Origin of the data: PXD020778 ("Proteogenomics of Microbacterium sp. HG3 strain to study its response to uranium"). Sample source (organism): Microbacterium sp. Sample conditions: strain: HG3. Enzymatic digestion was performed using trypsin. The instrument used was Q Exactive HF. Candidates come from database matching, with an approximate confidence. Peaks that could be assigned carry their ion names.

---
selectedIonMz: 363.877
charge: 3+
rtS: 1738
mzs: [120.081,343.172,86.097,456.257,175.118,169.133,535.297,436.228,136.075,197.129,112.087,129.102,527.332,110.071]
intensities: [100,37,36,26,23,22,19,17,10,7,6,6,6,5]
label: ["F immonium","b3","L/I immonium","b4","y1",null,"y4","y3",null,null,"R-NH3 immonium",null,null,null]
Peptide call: RADIVVFNR (prob. 99%)
Formula: C48H80N16O13
Calculated mass: 1088.6091 Da
Share of listed intensity explained: 83%
Bonds covered: 5 of 8
Neutral mass: 1088.609 Da
Order taken from the database: R1-D3, F7-N8